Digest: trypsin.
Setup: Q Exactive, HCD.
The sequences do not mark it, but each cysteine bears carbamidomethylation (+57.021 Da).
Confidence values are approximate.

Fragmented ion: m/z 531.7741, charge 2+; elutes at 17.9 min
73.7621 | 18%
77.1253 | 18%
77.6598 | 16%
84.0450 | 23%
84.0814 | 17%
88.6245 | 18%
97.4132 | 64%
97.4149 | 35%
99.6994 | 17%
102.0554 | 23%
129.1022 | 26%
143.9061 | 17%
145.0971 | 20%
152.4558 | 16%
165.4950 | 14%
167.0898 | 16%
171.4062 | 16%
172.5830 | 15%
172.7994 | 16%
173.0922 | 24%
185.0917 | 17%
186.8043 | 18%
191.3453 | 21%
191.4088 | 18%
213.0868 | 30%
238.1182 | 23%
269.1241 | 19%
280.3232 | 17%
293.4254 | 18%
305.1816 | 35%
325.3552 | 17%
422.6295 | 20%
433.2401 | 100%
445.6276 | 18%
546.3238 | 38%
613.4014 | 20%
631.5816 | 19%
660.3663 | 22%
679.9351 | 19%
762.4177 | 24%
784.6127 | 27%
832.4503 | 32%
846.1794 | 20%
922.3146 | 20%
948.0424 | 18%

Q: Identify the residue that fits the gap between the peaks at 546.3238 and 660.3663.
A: The difference is 114.0425, which corresponds to asparagine (N), residue mass 114.0429.

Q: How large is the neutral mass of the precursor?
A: 1061.534 Da. Working: subtract the proton mass 1.00728 from the m/z, then multiply by 2.

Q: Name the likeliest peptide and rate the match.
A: ETATNIGASAK (prob. 99%)

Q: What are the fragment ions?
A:
immonium E-H2O: 84.0450
immonium K-NH3: 84.0814
a1: 102.0554
y1-H2O: 129.1022
b2-H2O: 213.0868
y3: 305.1816
y5: 433.2401
y6: 546.3238
y7: 660.3663
y9: 832.4503

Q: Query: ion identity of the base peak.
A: The peak at m/z 433.2401 belongs to y5, i.e. the last 5 residues (GASAK), charge 1+.

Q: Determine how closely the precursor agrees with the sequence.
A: That is an error of -1.6 ppm, since the calculated m/z is 531.7749.

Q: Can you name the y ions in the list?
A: y3, y5, y6, y7 and y9.

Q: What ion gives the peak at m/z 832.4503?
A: m/z 832.4503 is identified as y9, representing the last 9 residues (ATNIGASAK), charge 1+.